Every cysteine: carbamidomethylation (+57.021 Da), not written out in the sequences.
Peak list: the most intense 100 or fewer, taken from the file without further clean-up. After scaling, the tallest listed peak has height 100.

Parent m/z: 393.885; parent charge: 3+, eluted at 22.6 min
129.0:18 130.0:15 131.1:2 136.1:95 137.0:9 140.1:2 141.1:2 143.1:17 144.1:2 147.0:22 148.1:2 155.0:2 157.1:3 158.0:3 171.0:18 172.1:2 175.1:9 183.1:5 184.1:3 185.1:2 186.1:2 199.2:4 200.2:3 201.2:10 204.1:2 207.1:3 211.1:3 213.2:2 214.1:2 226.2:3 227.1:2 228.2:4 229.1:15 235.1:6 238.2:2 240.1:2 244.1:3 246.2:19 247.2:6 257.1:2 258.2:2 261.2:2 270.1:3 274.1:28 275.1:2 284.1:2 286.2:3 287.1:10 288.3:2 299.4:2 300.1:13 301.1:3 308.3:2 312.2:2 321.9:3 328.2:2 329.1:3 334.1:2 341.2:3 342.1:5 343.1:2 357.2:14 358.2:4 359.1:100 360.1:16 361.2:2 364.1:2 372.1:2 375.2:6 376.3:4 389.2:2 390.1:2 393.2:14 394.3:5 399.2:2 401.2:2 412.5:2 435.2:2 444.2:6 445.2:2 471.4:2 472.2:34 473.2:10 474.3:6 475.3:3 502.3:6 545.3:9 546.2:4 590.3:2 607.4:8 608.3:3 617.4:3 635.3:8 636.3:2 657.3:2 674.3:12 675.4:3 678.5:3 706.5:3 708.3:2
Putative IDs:
1) RSDLYAVEVK (almost certain)
Modified residues: none | Elemental formula: C52H86N14O17 | Matched intensity: 50% | Bonds covered: 7 of 9 | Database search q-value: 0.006 | Observed mass: 1178.633 Da
Matched peaks: 129.0 y1-H2O+ or a1+ | 136.1 Y immonium | 147.0 y1+ | 244.1 b2+ | 246.2 y2+ | 341.2 b3-H2O+ | 342.1 b3-NH3+ | 357.2 y3-H2O+ | 359.1 b3+ | 360.1 b3+ isotope | 375.2 y3+ | 472.2 b4+ | 473.2 b4+ isotope | 545.3 y5+ | 546.2 y5+ isotope | 635.3 b5+ | 636.3 b5+ isotope

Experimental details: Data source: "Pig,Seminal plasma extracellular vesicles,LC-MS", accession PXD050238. Sample organism: Sus scrofa domesticus. Conditions of this sample: strain: Yorkshire; material: seminal plasma extracellular vesicles; extract: ultracentrifugation-isolated vesicles, urea lysis, FASP trypsin digest. Digestion: trypsin. MS instrument: Orbitrap Fusion | fragmentation: HCD. Low-resolution MS/MS; allow 0.5 m/z on fragment masses.